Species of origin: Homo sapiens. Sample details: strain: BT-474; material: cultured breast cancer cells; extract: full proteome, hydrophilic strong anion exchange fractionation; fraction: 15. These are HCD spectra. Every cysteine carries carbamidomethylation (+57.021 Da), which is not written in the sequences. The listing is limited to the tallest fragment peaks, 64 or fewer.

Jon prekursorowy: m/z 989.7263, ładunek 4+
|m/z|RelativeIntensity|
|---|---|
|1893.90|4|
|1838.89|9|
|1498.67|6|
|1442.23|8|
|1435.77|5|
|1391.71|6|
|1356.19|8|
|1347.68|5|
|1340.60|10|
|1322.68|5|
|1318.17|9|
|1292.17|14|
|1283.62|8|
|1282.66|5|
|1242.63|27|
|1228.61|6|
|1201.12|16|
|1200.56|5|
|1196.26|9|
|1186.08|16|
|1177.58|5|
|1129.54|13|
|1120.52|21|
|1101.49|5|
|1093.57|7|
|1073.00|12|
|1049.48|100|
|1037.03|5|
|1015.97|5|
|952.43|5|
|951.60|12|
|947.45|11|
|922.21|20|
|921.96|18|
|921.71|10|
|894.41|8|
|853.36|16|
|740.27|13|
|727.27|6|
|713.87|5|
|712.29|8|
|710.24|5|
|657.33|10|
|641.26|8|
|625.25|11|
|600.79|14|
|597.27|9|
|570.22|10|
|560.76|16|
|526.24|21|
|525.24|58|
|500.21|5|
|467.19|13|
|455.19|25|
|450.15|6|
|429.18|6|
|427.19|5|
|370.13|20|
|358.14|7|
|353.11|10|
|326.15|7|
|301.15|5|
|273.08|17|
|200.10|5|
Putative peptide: (carb)-NDPPMEAAGFTAQVIILNHPGQISAGYAPVLDCHTAH, 99%
Modifications: carbamylation on the N-terminus
Formula: C173H263N49O54S2
Monoisotopic mass: 3954.8781 Da
Error: -0.5 ppm
Share of listed intensity explained: 76%
Cleavages seen: 22 of 36
From protein: Elongation factor 1-alpha 1 (EEF1A1, P68104)
Residues: 331-367
Protein's organism: Homo sapiens
Neutral mass: 3954.876 Da
Explained peaks: 200.10: AQ internal | 273.08: b(2) | 301.15: TAQ internal | 326.15: PPM internal | 353.11: b(3)-NH3 | 358.14: PME internal | 370.13: b(3) | 429.18: PMEA internal | 455.19: PPME internal | 467.19: b(4) | 500.21: PMEAA internal | 525.24: y(9) 2+ | 560.76: y(10) 2+ | 597.27: PPMEAA internal | 625.25: y(5) | 710.24: b(6)-NH3 | 727.27: b(6) | 740.27: y(6) | 853.36: y(7) | 921.71: y(35) 4+ | 921.96: y(35) 4+ isotope | 922.21: y(35) 4+ 2nd isotope | 947.45: y(18) 2+ | 952.43: y(8) | 1015.97: y(19) 2+ | 1049.48: y(9) | 1073.00: y(20) 2+ | 1120.52: y(10) | 1129.54: y(21) 2+ | 1186.08: y(22) 2+ | 1196.26: y(34) 3+ | 1228.61: y(35) 3+ | 1242.63: y(23) 2+ | 1292.17: y(24) 2+ | 1340.60: y(12) | 1347.68: y(25)-NH3 2+ | 1356.19: y(25) 2+ | 1391.71: y(26) 2+ | 1442.23: y(27) 2+ | 1498.67: y(14) | 1893.90: y(18)